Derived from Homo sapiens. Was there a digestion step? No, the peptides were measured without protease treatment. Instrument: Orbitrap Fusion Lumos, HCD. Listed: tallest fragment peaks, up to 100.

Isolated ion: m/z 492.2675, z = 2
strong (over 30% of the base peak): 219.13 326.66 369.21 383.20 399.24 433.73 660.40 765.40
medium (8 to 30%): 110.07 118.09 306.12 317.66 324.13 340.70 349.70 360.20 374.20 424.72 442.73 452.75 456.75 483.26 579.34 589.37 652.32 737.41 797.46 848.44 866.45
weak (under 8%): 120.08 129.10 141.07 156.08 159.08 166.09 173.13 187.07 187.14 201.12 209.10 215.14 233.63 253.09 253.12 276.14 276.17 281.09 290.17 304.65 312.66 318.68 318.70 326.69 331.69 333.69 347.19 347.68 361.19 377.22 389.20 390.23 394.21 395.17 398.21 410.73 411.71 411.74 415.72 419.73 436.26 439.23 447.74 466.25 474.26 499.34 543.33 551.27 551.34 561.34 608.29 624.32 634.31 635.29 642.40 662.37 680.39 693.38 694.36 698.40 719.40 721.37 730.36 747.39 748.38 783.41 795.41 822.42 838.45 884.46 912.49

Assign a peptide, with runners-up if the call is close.
ADHARTITV, firm

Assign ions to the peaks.
- immonium H, 110.07
- y1, 118.09
- a2, 159.08
- b2, 187.07
- internal TI-CO, 187.14
- y2-H2O, 201.12
- internal HA, 209.10
- internal TI, 215.14
- y2, 219.13
- internal DH, 253.09
- b5++, 276.14
- b3-H2O, 306.12
- b6-H2O++, 317.66
- b3, 324.13
- b6++, 326.66
- b7-H2O++, 374.20
- b7++, 383.20
- y7-H2O++, 390.23
- b4, 395.17
- y7++, 399.24
- b8-H2O++, 424.72
- b8++, 433.73
- y8-H2O++, 447.74
- y8++, 456.75
- internal HART, 466.25
- parent-H2O++, 483.26
- b5, 551.27
- y5, 589.37
- a6, 624.32
- b6-H2O, 634.31
- b6-NH3, 635.29
- y6-H2O, 642.40
- b6, 652.32
- y6, 660.40
- a7, 737.41
- b7-H2O, 747.39
- b7, 765.40
- y7, 797.46
- a8, 838.45
- b8-H2O, 848.44
- b8, 866.45
- y8, 912.49

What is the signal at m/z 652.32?
m/z 652.32 represents b6, namely the first 6 residues (ADHART), charge 1+.

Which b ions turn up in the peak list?
b2, b3, b4, b5, b6, b7 and b8.